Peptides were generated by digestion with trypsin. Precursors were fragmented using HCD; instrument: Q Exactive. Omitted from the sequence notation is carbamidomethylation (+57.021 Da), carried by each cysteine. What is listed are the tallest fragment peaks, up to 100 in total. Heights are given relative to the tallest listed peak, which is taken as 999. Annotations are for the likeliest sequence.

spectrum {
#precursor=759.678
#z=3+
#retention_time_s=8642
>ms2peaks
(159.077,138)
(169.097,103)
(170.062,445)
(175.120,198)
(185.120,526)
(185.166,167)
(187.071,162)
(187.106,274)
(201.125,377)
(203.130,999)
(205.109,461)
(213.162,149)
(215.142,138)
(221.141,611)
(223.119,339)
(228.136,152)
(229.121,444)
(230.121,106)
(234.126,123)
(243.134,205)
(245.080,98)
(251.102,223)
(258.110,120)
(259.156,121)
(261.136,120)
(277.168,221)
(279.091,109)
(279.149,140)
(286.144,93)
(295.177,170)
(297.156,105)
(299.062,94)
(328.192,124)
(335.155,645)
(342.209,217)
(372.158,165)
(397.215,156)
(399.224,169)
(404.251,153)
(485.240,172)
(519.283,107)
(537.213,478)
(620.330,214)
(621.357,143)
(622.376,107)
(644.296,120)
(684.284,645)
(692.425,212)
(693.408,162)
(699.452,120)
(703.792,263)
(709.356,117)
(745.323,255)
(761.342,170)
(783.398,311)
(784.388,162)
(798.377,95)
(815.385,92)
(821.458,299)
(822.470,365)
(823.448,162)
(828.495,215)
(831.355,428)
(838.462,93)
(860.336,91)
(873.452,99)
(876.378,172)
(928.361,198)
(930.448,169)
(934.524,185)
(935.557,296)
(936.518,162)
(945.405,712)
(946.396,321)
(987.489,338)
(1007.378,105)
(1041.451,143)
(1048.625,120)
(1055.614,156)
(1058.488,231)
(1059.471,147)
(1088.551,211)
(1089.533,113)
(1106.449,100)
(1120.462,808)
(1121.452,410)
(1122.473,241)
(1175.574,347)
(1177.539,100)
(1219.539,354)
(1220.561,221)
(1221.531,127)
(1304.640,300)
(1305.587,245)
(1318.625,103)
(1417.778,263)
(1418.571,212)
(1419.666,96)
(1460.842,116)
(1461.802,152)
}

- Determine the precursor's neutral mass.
  The expression (m/z − 1.00728) × 3 evaluates to 2276.012 Da.

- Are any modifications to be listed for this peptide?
  Nope.

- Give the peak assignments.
  175.12 y1 | 335.16 y2 | 537.21 y4 | 684.28 y5 | 831.36 y6 | 945.41 y7 | 1058.49 y8 | 644.30 b5 | 745.32 b6 | 876.38 b7 | 1120.46 b9 | 1219.54 b10 | 928.36 y7-NH3 | 1041.45 y8-NH3 | 328.19 DVL internal

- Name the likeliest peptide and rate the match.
  LPWSCTMEDVLNFFSDCR
Certainty: 0.99
Other possibilities: nothing close

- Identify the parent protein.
  G-rich sequence factor 1 (GRSF1, Q12849), residues 157 to 174.

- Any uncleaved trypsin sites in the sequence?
  None were missed.